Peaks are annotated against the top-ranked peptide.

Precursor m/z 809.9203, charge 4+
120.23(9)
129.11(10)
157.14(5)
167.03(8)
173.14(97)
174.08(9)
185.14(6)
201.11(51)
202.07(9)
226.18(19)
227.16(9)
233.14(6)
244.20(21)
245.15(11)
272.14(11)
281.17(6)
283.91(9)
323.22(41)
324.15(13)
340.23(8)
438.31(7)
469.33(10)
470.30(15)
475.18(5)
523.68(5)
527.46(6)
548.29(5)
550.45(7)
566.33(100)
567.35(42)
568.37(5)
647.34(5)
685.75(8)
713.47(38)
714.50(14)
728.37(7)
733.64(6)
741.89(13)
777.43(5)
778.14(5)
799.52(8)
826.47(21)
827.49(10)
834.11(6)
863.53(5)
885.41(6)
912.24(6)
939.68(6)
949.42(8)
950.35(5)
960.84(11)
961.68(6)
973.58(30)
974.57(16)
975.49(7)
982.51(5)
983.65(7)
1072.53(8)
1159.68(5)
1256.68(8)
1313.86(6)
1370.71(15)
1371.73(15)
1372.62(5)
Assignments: nothing assigned
Proposed sequence: unassigned
Precursor neutral mass: 3235.652 Da

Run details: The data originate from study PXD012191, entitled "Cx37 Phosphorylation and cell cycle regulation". Sample origin: Mus musculus. The study maps phosphorylation sites on connexin 37 that regulate growth arrest, proliferation or death. Rat insulinoma cells inducibly expressing mouse Cx37 were induced with doxycycline for 24 h, left untreated or treated with a PKC activator (phorbol ester) or a PKC inhibitor (bisindolylmaleimide), and Cx37 was immunoprecipitated for phosphosite mapping. Conditions of this sample: strain: iRin37-WT (rat insulinoma cell line); material: cells, immunoprecipitated Cx37 gel band; genotype: doxycycline-inducible wild type Cx37; time: 24 h doxycycline induction; extract: Cx37 immunoprecipitation, in-gel trypsin digest. The data come from Orbitrap Fusion Lumos. The fragment scans are low resolution (about ±0.5 m/z).